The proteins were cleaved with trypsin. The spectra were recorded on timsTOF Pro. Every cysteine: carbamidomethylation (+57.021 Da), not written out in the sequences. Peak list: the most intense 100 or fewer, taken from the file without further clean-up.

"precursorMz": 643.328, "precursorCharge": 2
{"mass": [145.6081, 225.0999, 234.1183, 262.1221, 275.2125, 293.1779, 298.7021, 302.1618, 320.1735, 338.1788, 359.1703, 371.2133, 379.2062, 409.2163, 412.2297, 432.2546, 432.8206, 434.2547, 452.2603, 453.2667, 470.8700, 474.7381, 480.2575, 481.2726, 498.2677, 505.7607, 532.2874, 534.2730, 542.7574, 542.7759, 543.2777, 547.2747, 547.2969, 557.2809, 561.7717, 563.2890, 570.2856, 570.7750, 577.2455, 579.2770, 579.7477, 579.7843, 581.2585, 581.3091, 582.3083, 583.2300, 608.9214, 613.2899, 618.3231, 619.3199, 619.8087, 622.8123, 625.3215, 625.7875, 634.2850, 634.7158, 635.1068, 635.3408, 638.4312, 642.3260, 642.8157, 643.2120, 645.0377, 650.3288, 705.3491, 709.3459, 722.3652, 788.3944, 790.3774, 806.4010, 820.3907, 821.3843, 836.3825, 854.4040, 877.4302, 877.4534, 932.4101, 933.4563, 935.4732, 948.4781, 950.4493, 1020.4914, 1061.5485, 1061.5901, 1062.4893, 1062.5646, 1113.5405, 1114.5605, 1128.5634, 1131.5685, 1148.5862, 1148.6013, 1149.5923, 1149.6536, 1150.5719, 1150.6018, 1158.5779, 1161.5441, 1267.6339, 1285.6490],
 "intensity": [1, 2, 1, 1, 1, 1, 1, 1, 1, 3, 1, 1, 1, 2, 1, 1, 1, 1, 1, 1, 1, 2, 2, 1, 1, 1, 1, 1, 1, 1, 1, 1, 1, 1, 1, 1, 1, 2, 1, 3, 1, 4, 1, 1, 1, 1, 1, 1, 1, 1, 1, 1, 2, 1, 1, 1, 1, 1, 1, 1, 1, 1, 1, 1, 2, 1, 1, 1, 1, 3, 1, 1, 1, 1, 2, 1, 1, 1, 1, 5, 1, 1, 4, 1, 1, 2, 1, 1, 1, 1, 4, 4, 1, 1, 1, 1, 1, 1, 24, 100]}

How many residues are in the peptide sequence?
It has 12 residues.

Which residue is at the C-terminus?
Lysine, K.

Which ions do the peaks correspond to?
ion	m/z
y3	432.25
y4	547.27
y5	618.32
y6	705.35
y7	806.40
y8	877.43
y9	948.48
y9(2+)	474.74
y10	1061.55
y11	1148.59
b2	225.10
b3	338.18
b4	409.22
b5	480.26
b6	581.31
b9	854.40
b10(2+)	505.76
y7-H2O	788.39
y11-NH3	1131.57
b3-H2O	320.17
b6-H2O	563.29
b7-H2O	650.33
b9-H2O	836.38
a5	452.26
parent	1285.65
y11 13C	1149.59
y11 13C2	1150.60

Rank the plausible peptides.
HSLAATSADREK (0.99)

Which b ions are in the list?
b2, b3, b4, b5, b6, b9 and b10.

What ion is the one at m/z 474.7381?
The ion at m/z 474.7381 is y9(2+), corresponding to the last 9 residues (AATSADREK), charge 2+.

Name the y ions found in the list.
y3, y4, y5, y6, y7, y8, y9, y10 and y11.

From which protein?
Lipoprotein (CCNA_02146, A0A0H3CB94), residues 133 to 144.